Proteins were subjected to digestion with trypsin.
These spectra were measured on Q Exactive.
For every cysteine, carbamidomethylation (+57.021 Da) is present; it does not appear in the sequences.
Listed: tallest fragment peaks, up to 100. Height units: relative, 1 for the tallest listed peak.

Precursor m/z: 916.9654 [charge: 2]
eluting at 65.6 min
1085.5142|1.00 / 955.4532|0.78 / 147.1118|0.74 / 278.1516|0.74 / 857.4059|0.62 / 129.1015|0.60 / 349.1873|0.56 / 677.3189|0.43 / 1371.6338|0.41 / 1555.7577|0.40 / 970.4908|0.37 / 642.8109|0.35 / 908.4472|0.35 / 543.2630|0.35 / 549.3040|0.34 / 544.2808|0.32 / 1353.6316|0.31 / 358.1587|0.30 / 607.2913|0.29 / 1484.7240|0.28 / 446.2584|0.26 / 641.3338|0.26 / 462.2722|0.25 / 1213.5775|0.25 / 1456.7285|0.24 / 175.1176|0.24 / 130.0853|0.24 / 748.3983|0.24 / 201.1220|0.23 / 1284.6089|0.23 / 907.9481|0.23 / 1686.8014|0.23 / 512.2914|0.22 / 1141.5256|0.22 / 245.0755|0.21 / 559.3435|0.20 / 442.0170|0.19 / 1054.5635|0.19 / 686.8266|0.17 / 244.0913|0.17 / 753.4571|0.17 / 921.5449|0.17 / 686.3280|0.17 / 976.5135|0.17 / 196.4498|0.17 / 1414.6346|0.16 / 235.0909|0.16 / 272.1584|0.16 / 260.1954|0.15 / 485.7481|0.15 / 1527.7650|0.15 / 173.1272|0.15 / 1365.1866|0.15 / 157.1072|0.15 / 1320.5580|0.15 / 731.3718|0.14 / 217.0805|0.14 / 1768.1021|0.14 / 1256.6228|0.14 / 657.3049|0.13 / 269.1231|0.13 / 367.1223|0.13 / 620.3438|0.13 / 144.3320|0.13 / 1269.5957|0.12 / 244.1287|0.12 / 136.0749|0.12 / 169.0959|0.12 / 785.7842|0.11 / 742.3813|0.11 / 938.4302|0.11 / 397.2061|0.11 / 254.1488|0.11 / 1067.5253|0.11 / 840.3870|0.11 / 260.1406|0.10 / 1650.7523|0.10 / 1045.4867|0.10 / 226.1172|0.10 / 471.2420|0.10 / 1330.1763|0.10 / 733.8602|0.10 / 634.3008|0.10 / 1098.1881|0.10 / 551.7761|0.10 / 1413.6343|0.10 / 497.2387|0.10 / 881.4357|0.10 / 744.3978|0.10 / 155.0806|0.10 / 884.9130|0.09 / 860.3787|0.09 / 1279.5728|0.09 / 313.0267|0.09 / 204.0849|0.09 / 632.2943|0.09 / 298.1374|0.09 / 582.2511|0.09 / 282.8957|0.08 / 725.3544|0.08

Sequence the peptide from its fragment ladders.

Precursor m/z = 916.9654, charge = 2+, neutral mass = 1831.916 Da.

y ladder from the C-terminus, baseline water + proton = 19.018:
y1 147.1118: +128.0940 = K
y2 278.1516: +131.0398 = M
y3 349.1873: +71.0357 = A
y4 462.2722: +113.0849 = L/I
y5 549.3040: +87.0318 = S
y6 620.3438: +71.0398 = A
y7 748.3983: +128.0545 = Q
y9 976.5135: +228.1152 = a gap, perhaps D + L/I, or E + V
Difference between MH+ and the last y ion: 856.41 = an open gap

Starting from a proton (1.007), the b series reads from the N-terminus:
b? 512.2914: +511.2841 = an open gap
b? 641.3338: +129.0424 = E
b? 742.3813: +101.0475 = T
b? 857.4059: +115.0246 = D
b? 970.4908: +113.0849 = L/I
b? 1085.5142: +115.0234 = D
b? 1213.5775: +128.0633 = Q
b? 1284.6089: +71.0314 = A
b? 1371.6338: +87.0249 = S
b? 1484.7240: +113.0902 = L/I
b? 1555.7577: +71.0337 = A
b? 1686.8014: +131.0437 = M
The gap from the last b ion to the whole peptide (MH+, less water) is 128.11, which corresponds to K

From these steps alone: <511.2841>ETDLDQASLAMK. Leu and Ile weigh the same, so both are written L.

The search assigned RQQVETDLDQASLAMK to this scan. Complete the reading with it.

The gap of 511.2841 is RQQV, calculated 511.287.
Whole peptide: calculated 1831.910 Da, measured 1831.916.

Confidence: confident
Marked peaks:
129.10,y1-H2O+
130.09,y1-NH3+
147.11,y1+
173.13,int. SL-CO
201.12,int. SL
217.08,int. TD
244.09,int. DQ
254.15,int. ASL-H2O
260.14,y2-H2O+
272.16,int. ASL
278.15,y2+
349.19,y3+
462.27,y4+
485.75,b8++
512.29,b4+
543.26,b9++
549.30,y5+
607.29,b10++
620.34,y6+
634.30,b11-NH3++
641.33,b5+
642.81,b11++
677.32,b12-H2O++
686.33,b12++
686.83,b12++ M+1
725.35,b6-NH3+
731.37,y7-NH3+
733.86,b13-H2O++
742.38,b6+
748.40,y7+
840.39,b7-NH3+
857.41,b7+
907.95,parent-H2O++
908.45,parent-NH3++
970.49,b8+
976.51,y9+
1085.51,b9+
1213.58,b10+
1256.62,a11+
1284.61,b11+
1353.63,b12-H2O+
1371.63,b12+
1456.73,a13+
1484.72,b13+
1527.77,a14+
1555.76,b14+
1686.80,b15+
Probably co-isolated: FAGAAGSQWPGQEPGSQR, charge 2, m/z 915.93; its peaks: y1+ 175.12, y5+ 544.28, y9+ 955.45, y10+ 1141.53, y11+ 1269.60, y13+ 1413.63